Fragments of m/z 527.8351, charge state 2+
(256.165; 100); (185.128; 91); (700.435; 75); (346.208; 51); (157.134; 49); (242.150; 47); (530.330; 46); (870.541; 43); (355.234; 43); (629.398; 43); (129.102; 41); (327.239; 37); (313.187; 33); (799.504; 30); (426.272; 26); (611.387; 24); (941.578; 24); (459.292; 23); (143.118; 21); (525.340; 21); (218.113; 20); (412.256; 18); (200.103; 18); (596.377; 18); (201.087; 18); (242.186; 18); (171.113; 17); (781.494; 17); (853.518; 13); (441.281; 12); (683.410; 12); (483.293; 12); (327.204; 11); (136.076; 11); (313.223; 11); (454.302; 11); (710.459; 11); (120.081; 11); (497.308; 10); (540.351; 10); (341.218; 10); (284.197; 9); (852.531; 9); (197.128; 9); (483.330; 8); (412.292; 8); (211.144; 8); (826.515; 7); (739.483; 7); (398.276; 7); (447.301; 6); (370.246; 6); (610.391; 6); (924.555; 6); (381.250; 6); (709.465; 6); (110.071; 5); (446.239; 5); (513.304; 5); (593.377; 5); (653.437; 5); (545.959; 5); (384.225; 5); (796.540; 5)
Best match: IAAVAVALKQA
ID confidence: high, 99%
Next best: none
Modified residues: none | Formula: C48H87N13O13 | Monoisotopic mass: 1053.6546 Da | Precursor error: +1.0 ppm | Bond coverage: 9 of 10 | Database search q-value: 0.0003 | From protein: Serine hydroxymethyltransferase, mitochondrial (SHMT2, P34897) | Measured neutral mass: 1053.656 Da | Residues whose order the peaks leave open: Q10-A11
Assigned peaks:
218.113  y2+
346.208  y3+
459.292  y4+
530.330  y5+
629.398  y6+
700.435  y7+
799.504  y8+
870.541  y9+
941.578  y10+
185.128  b2+
256.165  b3+
355.234  b4+
426.272  b5+
525.340  b6+
596.377  b7+
709.465  b8+
200.103  y2-H2O+
201.087  y2-NH3+
441.281  y4-H2O+
513.304  y5-NH3+
683.410  y7-NH3+
853.518  y9-NH3+
924.555  y10-NH3+
157.134  a2+
327.239  a4+
398.276  a5+
143.118  internal AV-CO
171.113  internal AV
242.150  internal AAV
242.186  internal LK
284.197  internal VAL
313.187  internal AAVA
313.223  internal ALK
341.218  internal AVAV
370.246  internal LKQ
412.292  internal VALK

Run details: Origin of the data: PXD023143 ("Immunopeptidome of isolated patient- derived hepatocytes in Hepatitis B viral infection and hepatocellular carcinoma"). Biological source: Homo sapiens. The sample: extract: HLA-I bound peptides (immunoprecipitation). Enzyme field: none; sample not digested. The spectra come from Orbitrap Fusion Lumos, and fragmentation was by HCD.